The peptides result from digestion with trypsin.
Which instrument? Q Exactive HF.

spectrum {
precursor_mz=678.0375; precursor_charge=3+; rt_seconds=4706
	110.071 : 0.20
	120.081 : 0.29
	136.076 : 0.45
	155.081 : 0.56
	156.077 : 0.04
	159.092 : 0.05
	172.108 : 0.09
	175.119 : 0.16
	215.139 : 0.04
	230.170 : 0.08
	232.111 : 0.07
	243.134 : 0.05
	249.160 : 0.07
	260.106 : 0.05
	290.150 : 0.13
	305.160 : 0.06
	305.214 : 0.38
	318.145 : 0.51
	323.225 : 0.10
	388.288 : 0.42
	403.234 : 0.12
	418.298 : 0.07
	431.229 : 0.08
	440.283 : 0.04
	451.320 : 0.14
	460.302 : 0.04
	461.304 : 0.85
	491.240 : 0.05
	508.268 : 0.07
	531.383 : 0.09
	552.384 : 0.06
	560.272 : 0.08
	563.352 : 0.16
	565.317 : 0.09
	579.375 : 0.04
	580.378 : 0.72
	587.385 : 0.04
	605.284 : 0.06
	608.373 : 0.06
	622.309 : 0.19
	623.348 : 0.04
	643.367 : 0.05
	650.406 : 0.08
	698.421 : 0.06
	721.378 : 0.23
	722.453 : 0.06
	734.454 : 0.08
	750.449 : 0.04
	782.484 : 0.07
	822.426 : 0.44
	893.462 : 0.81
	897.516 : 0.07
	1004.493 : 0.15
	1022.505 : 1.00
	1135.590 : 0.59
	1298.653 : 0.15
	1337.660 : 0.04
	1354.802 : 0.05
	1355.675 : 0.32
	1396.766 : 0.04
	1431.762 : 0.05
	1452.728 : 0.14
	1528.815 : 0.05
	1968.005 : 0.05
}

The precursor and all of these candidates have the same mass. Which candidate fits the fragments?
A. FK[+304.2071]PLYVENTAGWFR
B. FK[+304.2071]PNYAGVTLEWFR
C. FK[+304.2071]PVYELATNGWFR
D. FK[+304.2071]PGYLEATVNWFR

Option D: FK[+304.2071]PGYLEATVNWFR. The counts of b and y ions that match are 6 for A, 5 for B, 5 for C and 14 for D.

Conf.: secure
Annotated peaks: F immonium 120.081, Y immonium 136.076, internal-PG 155.081, W immonium 159.092, y1 175.119, internal-LE-CO 215.139, internal-LE 243.134, y2-NH3 305.160, tag ion 305.214, internal-PGY 318.145, internal-PGYL 431.229, y3-NH3 491.240, y3 508.268, a2 552.384, internal-PGYLE 560.272, b2-NH3 563.352, b2 580.378, internal-K[+304.2071]PG 587.385, y4-NH3 605.284, y4 622.309, y5 721.378, b4 734.454, internal-K[+304.2071]PGY 750.449, y6 822.426, y7 893.462, b5 897.516, y8-H2O 1004.493, y8 1022.505, y9 1135.590, y10 1298.653, y11-H2O 1337.660, y11 1355.675, y12 1452.728